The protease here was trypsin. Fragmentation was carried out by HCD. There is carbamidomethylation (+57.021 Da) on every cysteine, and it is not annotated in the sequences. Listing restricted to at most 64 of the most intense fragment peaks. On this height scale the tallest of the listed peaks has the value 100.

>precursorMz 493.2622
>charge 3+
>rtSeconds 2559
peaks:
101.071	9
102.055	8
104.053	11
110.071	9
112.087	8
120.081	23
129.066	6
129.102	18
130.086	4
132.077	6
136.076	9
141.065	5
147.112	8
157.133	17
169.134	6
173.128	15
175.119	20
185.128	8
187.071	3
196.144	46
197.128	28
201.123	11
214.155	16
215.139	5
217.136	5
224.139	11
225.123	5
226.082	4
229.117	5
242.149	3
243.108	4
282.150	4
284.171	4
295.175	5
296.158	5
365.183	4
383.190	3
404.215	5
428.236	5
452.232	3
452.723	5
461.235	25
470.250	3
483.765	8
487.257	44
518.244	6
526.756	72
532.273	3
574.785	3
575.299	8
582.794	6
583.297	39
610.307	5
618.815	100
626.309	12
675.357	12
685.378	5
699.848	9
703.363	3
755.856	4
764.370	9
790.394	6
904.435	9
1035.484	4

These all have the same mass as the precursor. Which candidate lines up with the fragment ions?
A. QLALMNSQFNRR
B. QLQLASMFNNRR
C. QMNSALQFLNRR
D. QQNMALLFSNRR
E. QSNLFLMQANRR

Which one? A, QLALMNSQFNRR.

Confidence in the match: 0.99
Assignments:
a1: 101.07
imm(M): 104.05
imm(R-17): 112.09
imm(F): 120.08
int. LA-28: 157.13
y1: 175.12
int. LA: 185.13
a2: 214.16
b2-18: 224.14
b2-17: 225.12
b2: 242.15
b3-18: 295.18
b3-17: 296.16
y6^2: 404.22
y3-17: 428.24
y7-18^2: 452.23
y7-17^2: 452.72
y7^2: 461.24
precursor-18^3: 487.26
y8-17^2: 518.24
y8^2: 526.76
y9-17^2: 574.79
y4-17: 575.30
y9^2: 583.30
y10-17^2: 610.31
y10^2: 618.82
y11^2: 675.36
y5-17: 703.36
y6-17: 790.39
y7-17: 904.44
y8-17: 1035.48